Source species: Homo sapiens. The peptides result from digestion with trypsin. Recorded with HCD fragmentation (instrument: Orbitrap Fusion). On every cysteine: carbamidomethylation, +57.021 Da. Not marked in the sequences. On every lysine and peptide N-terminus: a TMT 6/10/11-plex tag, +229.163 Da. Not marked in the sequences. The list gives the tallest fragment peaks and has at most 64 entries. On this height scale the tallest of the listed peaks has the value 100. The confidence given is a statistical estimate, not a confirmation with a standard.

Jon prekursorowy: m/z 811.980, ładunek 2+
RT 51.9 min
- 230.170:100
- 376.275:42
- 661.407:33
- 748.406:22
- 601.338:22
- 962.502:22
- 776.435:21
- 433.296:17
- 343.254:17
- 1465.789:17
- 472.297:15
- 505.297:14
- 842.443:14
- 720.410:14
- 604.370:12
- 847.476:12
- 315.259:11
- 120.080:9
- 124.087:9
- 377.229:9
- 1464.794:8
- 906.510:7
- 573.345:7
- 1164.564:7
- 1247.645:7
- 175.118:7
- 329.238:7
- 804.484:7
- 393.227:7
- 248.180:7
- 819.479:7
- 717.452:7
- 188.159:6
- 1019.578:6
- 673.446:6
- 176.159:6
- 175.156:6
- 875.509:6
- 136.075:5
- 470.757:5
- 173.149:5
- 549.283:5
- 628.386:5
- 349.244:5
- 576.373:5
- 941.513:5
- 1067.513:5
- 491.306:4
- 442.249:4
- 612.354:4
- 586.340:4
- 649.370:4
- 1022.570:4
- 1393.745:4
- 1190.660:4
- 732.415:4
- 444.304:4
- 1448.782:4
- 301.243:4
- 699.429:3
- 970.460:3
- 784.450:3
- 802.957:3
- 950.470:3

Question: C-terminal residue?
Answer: Lysine, symbol K.

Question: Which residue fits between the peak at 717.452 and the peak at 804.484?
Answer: They sit 87.032 apart, and that matches serine (S) (residue mass 87.032).

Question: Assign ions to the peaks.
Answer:
- y1 +K, 376.275
- y2 +G, 433.296
- y4 +TD, 649.370
- y5 +A, 720.410
- y6 +V, 819.479
- y7 +S, 906.510
- b2 +FQ, 505.297
- b3 +V, 604.370
- b4 +L, 717.452
- b5 +S, 804.484
- b9, 1190.660
- a1, 349.244
- a3, 576.373
- imm F, 120.080
- whole tag, 230.170

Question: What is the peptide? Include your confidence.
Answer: FQVLSVATDGK, probability 99%

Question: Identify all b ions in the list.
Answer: b2, b3, b4, b5 and b9.